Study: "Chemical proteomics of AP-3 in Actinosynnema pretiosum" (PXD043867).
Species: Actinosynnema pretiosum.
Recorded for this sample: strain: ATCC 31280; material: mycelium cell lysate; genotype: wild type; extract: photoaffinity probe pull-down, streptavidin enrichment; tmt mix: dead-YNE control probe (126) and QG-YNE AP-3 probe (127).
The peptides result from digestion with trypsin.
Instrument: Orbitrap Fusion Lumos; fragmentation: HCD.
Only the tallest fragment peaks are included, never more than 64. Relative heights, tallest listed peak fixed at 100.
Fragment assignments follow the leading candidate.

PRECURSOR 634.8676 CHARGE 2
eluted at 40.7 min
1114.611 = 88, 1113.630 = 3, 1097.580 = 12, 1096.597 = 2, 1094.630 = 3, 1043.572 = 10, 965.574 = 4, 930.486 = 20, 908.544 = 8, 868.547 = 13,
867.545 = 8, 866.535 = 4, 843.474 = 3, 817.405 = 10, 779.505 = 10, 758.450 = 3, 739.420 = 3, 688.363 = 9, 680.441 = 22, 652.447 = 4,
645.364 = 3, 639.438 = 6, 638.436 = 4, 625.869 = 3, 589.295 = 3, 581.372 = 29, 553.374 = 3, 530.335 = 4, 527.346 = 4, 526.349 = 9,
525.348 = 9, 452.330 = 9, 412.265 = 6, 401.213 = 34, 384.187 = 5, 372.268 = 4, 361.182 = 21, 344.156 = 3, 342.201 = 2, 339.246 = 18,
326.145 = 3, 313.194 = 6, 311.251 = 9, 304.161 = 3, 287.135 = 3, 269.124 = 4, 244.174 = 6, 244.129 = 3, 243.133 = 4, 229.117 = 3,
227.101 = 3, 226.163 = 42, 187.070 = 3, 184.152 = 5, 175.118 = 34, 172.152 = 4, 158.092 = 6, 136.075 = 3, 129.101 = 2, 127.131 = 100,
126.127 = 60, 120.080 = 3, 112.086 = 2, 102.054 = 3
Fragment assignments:
y1	175.118
y2	304.161
y3	361.182
y5	589.295
y6	688.363
y7	817.405
y8	930.486
y9	1043.572
b3	339.246
b4	452.330
b5	581.372
b6	680.441
b7	779.505
b8	908.544
b9	965.574
b10	1094.630
y1-NH3	158.092
y2-NH3	287.135
y3-NH3	344.156
a5	553.374
parent-H2O++	625.869
internal IEV	342.201
imm E	102.054
imm R-NH3	112.086
Sequence: PKLIEVVEGER (confidence 90%)
Mods: none
Chemical formula: C56H97N15O18
Calculated monoisotopic mass: 1267.7136 Da
Precursor mass error: +5.5 ppm
Bonds covered: 9 of 10
Protein: Ribonuclease J (rnj, A0AA45R7L0)
Protein positions: 122-132
Specificity: one end was not made by the enzyme